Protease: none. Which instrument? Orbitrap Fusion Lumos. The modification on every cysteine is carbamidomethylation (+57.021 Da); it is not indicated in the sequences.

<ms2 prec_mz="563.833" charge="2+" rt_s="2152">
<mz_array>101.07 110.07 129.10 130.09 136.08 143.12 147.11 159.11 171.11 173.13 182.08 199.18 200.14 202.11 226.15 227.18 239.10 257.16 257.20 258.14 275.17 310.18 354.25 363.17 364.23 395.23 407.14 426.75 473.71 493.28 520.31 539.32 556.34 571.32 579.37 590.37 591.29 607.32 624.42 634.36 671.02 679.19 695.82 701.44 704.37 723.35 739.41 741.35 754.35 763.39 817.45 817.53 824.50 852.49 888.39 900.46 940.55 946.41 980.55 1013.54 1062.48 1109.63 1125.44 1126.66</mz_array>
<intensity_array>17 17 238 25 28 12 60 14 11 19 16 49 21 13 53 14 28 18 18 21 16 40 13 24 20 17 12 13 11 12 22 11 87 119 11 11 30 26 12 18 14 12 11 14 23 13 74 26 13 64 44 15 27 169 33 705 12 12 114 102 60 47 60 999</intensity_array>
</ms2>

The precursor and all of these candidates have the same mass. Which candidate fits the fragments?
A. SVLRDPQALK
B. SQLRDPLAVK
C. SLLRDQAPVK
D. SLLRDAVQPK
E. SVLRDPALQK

SVLRDPALQK, labeled E.

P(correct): 0.99
Assigned peaks: immonium Q (101.07), y1-18 (129.10), y1-17 (130.09), y1 (147.11), a2 (159.11), y2-18 (257.16), y2-17 (258.14), y2 (275.17), b8^2 (426.75), y9^2 (520.31), y5-17 (539.32), y5 (556.34), b5 (571.32), b7 (739.41), a8 (824.50), b8 (852.49), y8 (940.55), b9 (980.55), prec (1126.66)